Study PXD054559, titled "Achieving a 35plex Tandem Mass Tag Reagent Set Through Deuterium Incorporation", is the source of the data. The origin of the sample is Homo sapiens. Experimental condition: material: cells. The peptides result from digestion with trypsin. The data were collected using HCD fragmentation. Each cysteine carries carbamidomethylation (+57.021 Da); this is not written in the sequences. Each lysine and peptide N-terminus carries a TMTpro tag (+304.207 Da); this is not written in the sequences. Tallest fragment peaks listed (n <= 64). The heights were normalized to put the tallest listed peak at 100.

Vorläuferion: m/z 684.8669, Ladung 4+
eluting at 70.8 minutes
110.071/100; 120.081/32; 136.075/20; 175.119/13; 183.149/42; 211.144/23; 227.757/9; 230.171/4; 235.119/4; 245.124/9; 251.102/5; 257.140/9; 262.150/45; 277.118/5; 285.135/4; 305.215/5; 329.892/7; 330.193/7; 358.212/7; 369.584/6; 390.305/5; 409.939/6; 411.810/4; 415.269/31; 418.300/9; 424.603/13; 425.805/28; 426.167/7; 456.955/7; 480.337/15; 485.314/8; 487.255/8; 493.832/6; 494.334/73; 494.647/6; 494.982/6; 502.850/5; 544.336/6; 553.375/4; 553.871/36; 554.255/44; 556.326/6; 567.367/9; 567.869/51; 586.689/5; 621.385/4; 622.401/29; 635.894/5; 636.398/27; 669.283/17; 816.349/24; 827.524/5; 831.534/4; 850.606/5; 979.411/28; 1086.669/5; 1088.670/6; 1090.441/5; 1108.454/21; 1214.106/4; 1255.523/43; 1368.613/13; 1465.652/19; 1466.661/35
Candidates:
1. LKHFHPLFEYFDYESR	high, 99%
Mods: only the fixed ones | Elemental formula: C119[13C]14H188N26[15N]4O32 | Calculated monoisotopic mass: 2735.4357 Da | Mass error: +1.0 ppm | Backbone bonds with an ion: 14 of 15 | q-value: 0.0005 | Source protein: Vacuolar protein sorting-associated protein 35 (VPS35, Q96QK1) | Protein positions: 418-433 | Protein's organism: Homo sapiens | Measured neutral mass: 2735.438 Da
Assigned peaks: 110.071: Imm-H, 494.334: b3^2, 567.869: b4^2, 262.150: y2, 554.255: y4, 1255.523: y9, 183.149: internal PL-CO, 120.081: Imm-F, 425.805: b2^2, 979.411: y7, 636.398: b5^2, 816.349: y6, 211.144: internal PL, 1108.454: y8, 136.075: Imm-Y, 1465.652: y11, 669.283: y5, 1368.613: y10, 424.603: b5^3, 175.119: y1, 418.300: b1, 245.124: y2-NH3, 257.140: internal HF-CO, 487.255: internal PLFE, 329.892: b3^3, 426.167: internal YFD, 456.955: b6^3, 358.212: internal PLF, 494.982: b7^3 isotope, 494.647: b7^3, 390.305: a1, 305.215: tag ion, 277.118: internal FE, 586.689: b9^3, 850.606: b2, 1090.441: y8-H2O, 235.119: internal HP, 285.135: internal HF